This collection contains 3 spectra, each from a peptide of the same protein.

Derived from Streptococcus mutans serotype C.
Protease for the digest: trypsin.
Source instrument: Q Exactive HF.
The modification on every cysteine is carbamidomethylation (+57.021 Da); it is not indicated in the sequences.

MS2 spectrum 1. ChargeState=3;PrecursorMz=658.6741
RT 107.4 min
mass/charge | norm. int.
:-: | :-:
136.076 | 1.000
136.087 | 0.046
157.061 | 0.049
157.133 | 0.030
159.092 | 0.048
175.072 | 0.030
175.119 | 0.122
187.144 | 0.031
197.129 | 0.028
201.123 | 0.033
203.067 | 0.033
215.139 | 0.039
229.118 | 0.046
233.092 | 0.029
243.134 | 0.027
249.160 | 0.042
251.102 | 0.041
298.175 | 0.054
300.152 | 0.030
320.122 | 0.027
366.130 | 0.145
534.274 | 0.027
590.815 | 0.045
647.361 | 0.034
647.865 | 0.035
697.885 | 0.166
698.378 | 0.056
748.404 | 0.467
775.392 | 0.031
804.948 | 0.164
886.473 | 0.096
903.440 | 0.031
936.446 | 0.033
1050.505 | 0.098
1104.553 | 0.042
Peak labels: y1 (175.119) | y8++ (534.274) | y9++ (590.815) | y10++ (647.361) | y11++ (697.885) | y12++ (748.404) | y13++ (804.948) | y14++ (886.473) | b2 (203.067) | b3 (366.130) | y6-NH3 (775.392) | y7-NH3 (903.440) | y8-NH3 (1050.505) | a2 (175.072) | int(LT-CO) (187.144) | int(LT-H2O) (197.129) | int(LT) (215.139) | imm(Y) (136.076) | y10++ M+1 (647.865)
Match: SDYLTTLLFQANRFER (confident)

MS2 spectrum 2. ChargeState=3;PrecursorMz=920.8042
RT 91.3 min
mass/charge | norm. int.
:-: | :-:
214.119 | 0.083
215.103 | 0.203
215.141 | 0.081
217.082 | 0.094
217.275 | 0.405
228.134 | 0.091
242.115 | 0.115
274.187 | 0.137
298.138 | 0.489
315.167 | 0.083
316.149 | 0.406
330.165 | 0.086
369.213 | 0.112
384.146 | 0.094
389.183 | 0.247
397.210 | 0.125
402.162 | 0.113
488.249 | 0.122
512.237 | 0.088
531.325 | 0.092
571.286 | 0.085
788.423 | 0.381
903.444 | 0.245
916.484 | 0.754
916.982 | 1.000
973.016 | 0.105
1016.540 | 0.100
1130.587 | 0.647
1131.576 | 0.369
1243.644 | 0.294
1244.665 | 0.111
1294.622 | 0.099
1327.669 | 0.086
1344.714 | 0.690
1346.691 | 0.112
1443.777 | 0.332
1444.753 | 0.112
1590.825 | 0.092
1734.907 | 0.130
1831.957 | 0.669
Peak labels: y2 (274.187) | y4 (531.325) | y6 (788.423) | y7 (903.444) | y8 (1016.540) | y9 (1130.587) | y10 (1243.644) | y11 (1344.714) | y12 (1443.777) | y13 (1590.825) | y15 (1734.907) | y16 (1831.957) | y16++ (916.484) | y17++ (973.016) | b2 (215.103) | b3 (316.149) | y11-NH3 (1327.669) | b3-H2O (298.138) | b4-H2O (397.210) | b5-NH3 (512.237) | int(VN) (214.119) | int(TI) (215.141) | int(DT) (217.082) | int(IN) (228.134) | int(PGS) (242.115) | int(TVN) (315.167) | int(SEL) (330.165) | int(PGSF) (389.183) | int(NASE) (402.162) | int(PGSFV) (488.249) | y16++ M+1 (916.982)
Match: VDTVNASELPGSFVTINLDQEKEVR (confident)

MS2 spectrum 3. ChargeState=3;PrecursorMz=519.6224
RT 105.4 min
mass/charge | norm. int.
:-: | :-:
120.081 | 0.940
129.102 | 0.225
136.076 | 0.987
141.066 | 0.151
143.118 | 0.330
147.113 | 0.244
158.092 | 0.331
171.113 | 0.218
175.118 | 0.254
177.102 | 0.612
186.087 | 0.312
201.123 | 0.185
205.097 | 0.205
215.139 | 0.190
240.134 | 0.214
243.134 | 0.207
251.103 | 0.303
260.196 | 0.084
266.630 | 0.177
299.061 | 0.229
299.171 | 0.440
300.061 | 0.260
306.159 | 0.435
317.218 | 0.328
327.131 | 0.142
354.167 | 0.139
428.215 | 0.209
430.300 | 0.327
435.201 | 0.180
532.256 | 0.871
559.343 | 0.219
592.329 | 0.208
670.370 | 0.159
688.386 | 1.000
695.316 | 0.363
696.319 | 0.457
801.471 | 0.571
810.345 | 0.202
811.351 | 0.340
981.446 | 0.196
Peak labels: y1 (147.113) | y2 (260.196) | y3 (317.218) | y4 (430.300) | y5 (559.343) | y6 (688.386) | y7 (801.471) | b2 (186.087) | b3 (299.171) | b4 (428.215) | y1-H2O (129.102) | y6-H2O (670.370) | a2 (158.092)
Match: NAIESQLIEELGIK (confident)
Probable second peptide in the scan: GFLSGLGIDYPEMR (3+, m/z 518.93): y1 (175.118) | b2 (205.097) | y2 (306.159) | y3 (435.201) | y4 (532.256) | y5 (695.316) | y6 (810.345)

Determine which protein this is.
Cell division protein DivIB (divIB, A0AAX1K0R0).

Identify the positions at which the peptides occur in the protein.
NAIESQLIEELGIK (138-151), SDYLTTLLFQANRFER (153-168), VDTVNASELPGSFVTINLDQEKEVR (219-243).

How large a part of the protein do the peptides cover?
15% coverage, from 55 of 374 residues.